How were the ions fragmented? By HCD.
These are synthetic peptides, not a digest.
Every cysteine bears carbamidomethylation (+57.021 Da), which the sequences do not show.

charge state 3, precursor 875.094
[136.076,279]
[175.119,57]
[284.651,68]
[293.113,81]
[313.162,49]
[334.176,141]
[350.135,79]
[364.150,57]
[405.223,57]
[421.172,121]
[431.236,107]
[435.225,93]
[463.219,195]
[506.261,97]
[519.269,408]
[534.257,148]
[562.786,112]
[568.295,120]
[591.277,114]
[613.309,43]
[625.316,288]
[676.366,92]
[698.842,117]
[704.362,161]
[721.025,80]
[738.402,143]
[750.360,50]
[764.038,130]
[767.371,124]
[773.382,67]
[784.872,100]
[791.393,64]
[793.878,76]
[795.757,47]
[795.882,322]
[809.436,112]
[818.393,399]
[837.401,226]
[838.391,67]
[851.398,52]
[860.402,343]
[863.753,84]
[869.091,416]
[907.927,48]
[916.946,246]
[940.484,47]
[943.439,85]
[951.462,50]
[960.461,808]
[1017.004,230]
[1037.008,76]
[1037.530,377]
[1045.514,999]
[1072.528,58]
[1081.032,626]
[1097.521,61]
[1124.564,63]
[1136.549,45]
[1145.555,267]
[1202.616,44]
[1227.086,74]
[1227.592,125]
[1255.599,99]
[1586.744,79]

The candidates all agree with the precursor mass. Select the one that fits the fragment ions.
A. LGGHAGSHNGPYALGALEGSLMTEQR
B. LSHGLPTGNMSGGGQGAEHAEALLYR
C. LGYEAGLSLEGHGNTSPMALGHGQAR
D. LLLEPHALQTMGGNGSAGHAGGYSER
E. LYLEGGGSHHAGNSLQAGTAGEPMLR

Pick C, LGYEAGLSLEGHGNTSPMALGHGQAR. b and y ions matched to peaks: 3 for A, 2 for B, 39 for C, 3 for D and 2 for E.

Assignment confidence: 0.99
Peaks accounted for: 136.076 is imm. Y; 175.119 is y1; 284.651 is y5²⁺; 293.113 is int. YE; 313.162 is y6²⁺; 334.176 is b3; 350.135 is int. GYE; 364.150 is int. YEA; 405.223 is y8²⁺; 421.172 is int. GYEA; 431.236 is y4; 435.225 is a4; 463.219 is b4; 506.261 is a5; 519.269 is y10²⁺; 534.257 is b5; 562.786 is y11²⁺; 568.295 is y5; 591.277 is b6; 613.309 is y12²⁺; 625.316 is y6; 676.366 is a7; 698.842 is y14²⁺; 704.362 is b7; 738.402 is y7; 750.360 is b15²⁺; 764.038 is y23³⁺; 767.371 is y15²⁺; 773.382 is b8-H2O; 784.872 is b16-H2O²⁺; 791.393 is b8; 793.878 is b16²⁺; 795.882 is y16²⁺; 809.436 is y8; 818.393 is y24³⁺; 837.401 is y25³⁺; 851.398 is y17-H2O²⁺; 860.402 is y17²⁺; 869.091 is prec-H2O³⁺; 907.927 is b18²⁺; 916.946 is y18²⁺; 940.484 is y9; 943.439 is b19²⁺; 951.462 is y19-H2O²⁺; 960.461 is y19²⁺; 1017.004 is y20²⁺; 1037.008 is y21-NH3²⁺; 1037.530 is y10; 1045.514 is y21²⁺; 1072.528 is b11-H2O; 1081.032 is y22²⁺; 1124.564 is y11; 1136.549 is y23-H2O²⁺; 1145.555 is y23²⁺; 1227.086 is y24²⁺; 1227.592 is b12; 1255.599 is y25²⁺; 1586.744 is b16